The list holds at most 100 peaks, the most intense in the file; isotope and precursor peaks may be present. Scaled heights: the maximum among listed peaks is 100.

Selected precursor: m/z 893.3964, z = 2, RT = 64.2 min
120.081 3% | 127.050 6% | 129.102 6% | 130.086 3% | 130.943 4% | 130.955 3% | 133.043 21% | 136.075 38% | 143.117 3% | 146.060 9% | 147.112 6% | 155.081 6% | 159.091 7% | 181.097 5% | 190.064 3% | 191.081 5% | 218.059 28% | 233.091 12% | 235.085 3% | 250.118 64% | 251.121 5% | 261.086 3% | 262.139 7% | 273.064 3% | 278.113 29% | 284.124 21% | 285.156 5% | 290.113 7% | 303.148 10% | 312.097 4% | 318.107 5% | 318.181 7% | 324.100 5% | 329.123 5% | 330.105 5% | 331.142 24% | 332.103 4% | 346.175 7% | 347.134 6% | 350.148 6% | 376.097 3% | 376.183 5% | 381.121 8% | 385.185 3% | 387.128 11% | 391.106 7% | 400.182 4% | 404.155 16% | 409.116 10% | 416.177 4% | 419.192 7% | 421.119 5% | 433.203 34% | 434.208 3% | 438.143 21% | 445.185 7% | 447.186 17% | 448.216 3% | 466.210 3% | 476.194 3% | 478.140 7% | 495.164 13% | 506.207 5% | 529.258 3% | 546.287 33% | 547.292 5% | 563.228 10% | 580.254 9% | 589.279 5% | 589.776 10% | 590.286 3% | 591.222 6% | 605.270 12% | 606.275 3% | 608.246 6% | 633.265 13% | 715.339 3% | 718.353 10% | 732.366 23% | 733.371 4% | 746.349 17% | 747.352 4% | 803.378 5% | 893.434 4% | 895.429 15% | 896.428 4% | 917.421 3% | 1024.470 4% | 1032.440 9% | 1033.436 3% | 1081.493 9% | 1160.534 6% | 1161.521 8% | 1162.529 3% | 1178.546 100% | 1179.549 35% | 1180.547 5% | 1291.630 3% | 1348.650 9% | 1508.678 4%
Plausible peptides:
1) NYC(cam)GLPGEYWLGNDK | 99%
Theoretical neutral mass: 1784.7828 Da
Measured neutral mass: 1784.778 Da
Order not shown by the fragments: N1-Y2
Fragment annotation:
y1 +K: 147.112
y2 +D: 262.139
y3 +N: 376.183
y4 +G: 433.203
y5 +L: 546.287
y6 +W: 732.366
y7 +Y: 895.429
y7++: 448.216
y8 +E: 1024.470
y9 +G: 1081.493
y10 +P: 1178.546
y10++: 589.776
y11 +L: 1291.630
y12 +G: 1348.650
y13 +C(cam): 1508.678
b2 +NY: 278.113
b3 +C(cam): 438.143
b4 +G: 495.164
b5 +L: 608.246
y1-H2O: 129.102
y1-NH3: 130.086
y4-NH3: 416.177
y5-NH3: 529.258
y6-NH3: 715.339
y10-H2O: 1160.534
y10-NH3: 1161.521
b2-NH3: 261.086
b3-NH3: 421.119
b4-NH3: 478.140
b5-NH3: 591.222
a2: 250.118
a5: 580.254
int. PG: 155.081
int. C(cam)G-CO: 190.064
int. C(cam)G: 218.059
int. PGE: 284.124
int. LGN: 285.156
int. YC(cam): 324.100
int. C(cam)GL: 331.142
int. YW: 350.148
int. YC(cam)G: 381.121
int. LGND: 400.182
int. PGEY: 447.186
int. PGEYW: 633.265
int. PGEYWL: 746.349
immonium C(cam): 133.043
immonium Y: 136.075
immonium W: 159.091
a2 M+1: 251.121
y4 M+1: 434.208
y5 M+1: 547.292
y6 M+1: 733.371
int. PGEYWL M+1: 747.352
y7 M+1: 896.428
y10-NH3 M+1: 1162.529
y10 M+1: 1179.549
y10 M+2: 1180.547

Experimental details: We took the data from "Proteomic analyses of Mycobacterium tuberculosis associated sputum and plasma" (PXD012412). The study covers Mycobacterium tuberculosis and Homo sapiens. Proteomic survey of sputum and blood plasma from people with active tuberculosis, latent tuberculosis and healthy individuals, aiming to find biomarkers that distinguish infection outcomes. Sample conditions: extract: FASP tryptic digest. Proteolytic enzyme: trypsin. Instrument used: Q Exactive. Fragmentation used: HCD.